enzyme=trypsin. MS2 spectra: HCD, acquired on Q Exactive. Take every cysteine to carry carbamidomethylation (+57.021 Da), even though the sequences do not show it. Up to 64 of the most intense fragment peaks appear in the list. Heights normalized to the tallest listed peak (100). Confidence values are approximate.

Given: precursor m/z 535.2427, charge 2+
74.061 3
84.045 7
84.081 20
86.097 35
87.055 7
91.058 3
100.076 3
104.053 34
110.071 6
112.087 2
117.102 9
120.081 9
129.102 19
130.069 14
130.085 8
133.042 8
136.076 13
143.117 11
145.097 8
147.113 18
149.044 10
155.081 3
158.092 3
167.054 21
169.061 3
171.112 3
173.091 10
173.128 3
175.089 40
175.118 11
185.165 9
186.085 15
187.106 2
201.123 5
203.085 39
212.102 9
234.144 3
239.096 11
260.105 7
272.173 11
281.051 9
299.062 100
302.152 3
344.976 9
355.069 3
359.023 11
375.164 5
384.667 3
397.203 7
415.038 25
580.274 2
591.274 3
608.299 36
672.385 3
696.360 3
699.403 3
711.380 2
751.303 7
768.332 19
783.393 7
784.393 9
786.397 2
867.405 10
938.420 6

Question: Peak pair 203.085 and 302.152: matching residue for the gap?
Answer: Here the gap is 99.067, a match for valine (V) with its residue mass of 99.068.

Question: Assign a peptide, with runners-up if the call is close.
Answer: MAVCPNYSK
ID confidence: near certain

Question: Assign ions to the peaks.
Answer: imm K-NH3 = 84.081, imm N = 87.055, imm M = 104.053, y(1)-H2O+ = 129.102, y(1)-NH3+ = 130.085, imm C(cam) = 133.042, imm Y = 136.076, y(1)+ = 147.113, a(2)+ = 175.089, b(2)+ = 203.085, y(2)+ = 234.144, b(3)+ = 302.152, int. PNY = 375.164, y(6)++ = 384.667, y(3)+ = 397.203, y(5)-NH3+ = 591.274, y(5)+ = 608.299, y(6)-NH3+ = 751.303, y(6)+ = 768.332, y(7)+ = 867.405

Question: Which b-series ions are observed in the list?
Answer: b2 and b3.

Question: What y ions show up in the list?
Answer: y1, y2, y3, y5, y6 and y7.

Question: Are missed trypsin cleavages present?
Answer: Zero missed sites.